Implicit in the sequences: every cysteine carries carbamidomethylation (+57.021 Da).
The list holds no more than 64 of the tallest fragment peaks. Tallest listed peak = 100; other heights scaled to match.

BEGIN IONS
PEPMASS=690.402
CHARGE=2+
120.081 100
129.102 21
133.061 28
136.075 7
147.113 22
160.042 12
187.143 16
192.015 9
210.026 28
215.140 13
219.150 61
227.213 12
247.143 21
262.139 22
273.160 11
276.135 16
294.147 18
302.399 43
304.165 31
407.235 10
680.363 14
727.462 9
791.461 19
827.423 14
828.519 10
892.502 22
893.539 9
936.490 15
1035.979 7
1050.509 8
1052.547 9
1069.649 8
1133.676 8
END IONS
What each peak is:
* 147.113 = y1
* 294.147 = y2
* 407.235 = y3
* 791.461 = y7
* 892.502 = y8
* 1133.676 = y11
* 247.143 = b2
* 304.165 = b3
* 129.102 = y1-H2O
* 276.135 = y2-H2O
* 828.519 = y8-CH4SO
* 219.150 = a2
* 187.143 = int(LT-CO)
* 215.140 = int(LT)
* 120.081 = imm. F
Proposed peptides:
1. VFGALTGLLTLM[Oxidation]K: confident, 99%
Calculated monoisotopic mass: 1378.7894 Da; Bond coverage: 7 of 12

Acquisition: Proteins were digested with trypsin. Analysis was carried out on Orbitrap Fusion. Charge deconvolution was applied to those fragments whose charge was readable.